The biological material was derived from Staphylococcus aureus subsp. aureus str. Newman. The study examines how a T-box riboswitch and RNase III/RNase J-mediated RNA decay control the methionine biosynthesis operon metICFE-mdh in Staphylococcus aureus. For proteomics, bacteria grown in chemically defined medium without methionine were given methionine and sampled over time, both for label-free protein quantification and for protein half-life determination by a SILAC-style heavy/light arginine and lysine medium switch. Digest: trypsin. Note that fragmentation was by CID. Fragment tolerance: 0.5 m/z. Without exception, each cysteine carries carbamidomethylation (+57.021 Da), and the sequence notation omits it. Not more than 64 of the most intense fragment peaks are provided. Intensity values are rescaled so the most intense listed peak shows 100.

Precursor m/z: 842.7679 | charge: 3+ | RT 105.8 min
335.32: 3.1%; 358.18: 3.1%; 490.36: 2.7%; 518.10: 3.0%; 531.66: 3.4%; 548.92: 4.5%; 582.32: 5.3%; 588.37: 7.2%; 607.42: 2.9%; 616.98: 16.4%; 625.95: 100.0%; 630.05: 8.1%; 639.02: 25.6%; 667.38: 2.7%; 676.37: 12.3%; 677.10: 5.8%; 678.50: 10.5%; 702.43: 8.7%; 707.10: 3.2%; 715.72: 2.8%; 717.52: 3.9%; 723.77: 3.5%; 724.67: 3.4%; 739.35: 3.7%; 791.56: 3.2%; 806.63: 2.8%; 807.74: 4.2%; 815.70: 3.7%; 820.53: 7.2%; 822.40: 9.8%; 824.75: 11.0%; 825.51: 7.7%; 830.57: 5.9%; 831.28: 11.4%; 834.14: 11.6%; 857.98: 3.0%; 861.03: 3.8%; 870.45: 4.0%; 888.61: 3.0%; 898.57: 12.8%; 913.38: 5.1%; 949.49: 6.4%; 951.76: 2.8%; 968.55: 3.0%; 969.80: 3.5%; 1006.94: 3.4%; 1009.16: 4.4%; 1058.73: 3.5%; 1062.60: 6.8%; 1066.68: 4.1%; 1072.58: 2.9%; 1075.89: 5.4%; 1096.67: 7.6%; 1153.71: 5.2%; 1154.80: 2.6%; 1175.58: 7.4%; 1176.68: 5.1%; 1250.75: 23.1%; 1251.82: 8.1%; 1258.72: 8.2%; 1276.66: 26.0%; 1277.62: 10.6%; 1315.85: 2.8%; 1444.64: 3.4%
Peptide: M(+15.99)YYHQPLLLTPGPTPVPDAIMR - 98%
Modifications: oxidation on M1; Chemical formula: C116H180N28O31S2; Theoretical neutral mass: 2525.2811 Da; Precursor error: +0.3 ppm; Intensity explained: 62%; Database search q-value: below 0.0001; Protein: Aminotransferase, class V (NWMN_1616, A0A0H3K8Z8); Observed mass: 2525.282 Da; Residues whose order the peaks leave open: M1-Q5, P6-L7, P13-T14, P15-V16, P17-D18, A19-R22
What each peak is: 490.36 y4; 702.43 y6; 898.57 y8; 1096.67 y10; 548.92 y10²⁺; 1153.71 y11; 1250.75 y12; 625.95 y12²⁺; 676.37 y13²⁺; 739.35 b5; 949.49 b7; 1062.60 b8; 1175.58 b9; 1276.66 b10; 639.02 b10²⁺; 616.98 y12-H2O²⁺; 1258.72 b10-H2O; 630.05 b10-H2O²⁺; 678.50 b11-H2O²⁺; 1154.80 y11 isotope; 1251.82 y12 isotope; 1277.62 b10 isotope